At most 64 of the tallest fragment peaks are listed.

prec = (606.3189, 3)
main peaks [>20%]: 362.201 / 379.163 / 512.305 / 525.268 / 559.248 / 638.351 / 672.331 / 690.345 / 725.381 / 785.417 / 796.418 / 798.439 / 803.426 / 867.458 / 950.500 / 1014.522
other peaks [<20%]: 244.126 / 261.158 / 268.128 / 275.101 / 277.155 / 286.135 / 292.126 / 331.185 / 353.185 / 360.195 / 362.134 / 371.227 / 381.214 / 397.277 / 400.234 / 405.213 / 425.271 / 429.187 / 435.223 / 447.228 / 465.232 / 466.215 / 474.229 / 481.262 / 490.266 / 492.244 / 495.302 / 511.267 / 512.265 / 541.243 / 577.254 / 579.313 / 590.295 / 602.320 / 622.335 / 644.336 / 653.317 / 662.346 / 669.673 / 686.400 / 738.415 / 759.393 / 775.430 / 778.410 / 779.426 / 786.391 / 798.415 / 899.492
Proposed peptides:
- YQSPTILFAASLYTNK: secure
Chemical formula: C85H129N19O25
Explained intensity: 72%
Bond coverage: 12 of 15
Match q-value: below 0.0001
Observed mass: 1815.935 Da
Order not fixed by the main ion series: Y1-Q2, P4-T5, N15-K16
Fragment assignments: 244.13 = y2-NH3, 261.16 = y2, 275.10 = b2-NH3, 277.16 = int. LY, 292.13 = b2, 362.13 = b3-NH3, 362.20 = y3, 379.16 = b3, 435.22 = int. ASLY, 465.23 = int. SLYT, 492.24 = int. LYTN, 525.27 = y4, 559.25 = b5-H2O, 577.25 = b5, 638.35 = y5, 662.35 = a6, 672.33 = b6-H2O, 690.35 = b6, 725.38 = y6, 775.43 = a7, 778.41 = y7-H2O, 785.42 = b7-H2O, 786.39 = b7-NH3, 796.42 = y7, 803.43 = b7, 867.46 = y8, 950.50 = b8, 1014.52 = y9

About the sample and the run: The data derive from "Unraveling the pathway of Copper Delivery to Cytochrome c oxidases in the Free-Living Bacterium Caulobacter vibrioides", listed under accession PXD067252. Taxonomy: Caulobacter vibrioides NA1000. Sample details: strain: NA1000; material: whole cells. For digestion, trypsin was used. Recorded on timsTOF Pro.